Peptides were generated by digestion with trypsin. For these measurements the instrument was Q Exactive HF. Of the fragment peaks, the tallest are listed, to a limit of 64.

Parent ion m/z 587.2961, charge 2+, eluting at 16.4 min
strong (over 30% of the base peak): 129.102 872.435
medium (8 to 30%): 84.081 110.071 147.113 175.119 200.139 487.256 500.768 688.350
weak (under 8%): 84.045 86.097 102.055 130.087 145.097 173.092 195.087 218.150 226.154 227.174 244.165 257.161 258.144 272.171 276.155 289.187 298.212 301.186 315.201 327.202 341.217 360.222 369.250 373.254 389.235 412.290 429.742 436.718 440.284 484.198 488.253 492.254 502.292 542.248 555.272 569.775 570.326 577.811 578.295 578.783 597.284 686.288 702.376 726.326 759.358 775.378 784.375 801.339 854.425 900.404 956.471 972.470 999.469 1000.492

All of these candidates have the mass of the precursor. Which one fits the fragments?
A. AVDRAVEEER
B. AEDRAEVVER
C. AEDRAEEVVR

AEDRAEEVVR, candidate C. A count of matched b and y ions gives 2 for A, 6 for B and 9 for C.

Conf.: secure
Fragment matches: Imm-E-H2O at 84.045, Imm-E at 102.055, a2 at 173.092, y1 at 175.119, y2-NH3 at 257.161, y3 at 373.254, y7^2 at 429.742, y8^2 at 487.256, y4 at 502.292, parent-H2O^2 at 578.295, parent-NH3^2 at 578.783, y6 at 702.376, b7 at 801.339, b8 at 900.404, y8-NH3 at 956.471, b9 at 999.469
Probably mixed in: TAKPSPSDIEK (2+), giving y1 at 147.113, y2 at 276.155, b3 at 301.186, y3 at 389.235, y6 at 688.350, y7 at 775.378, y8 at 872.435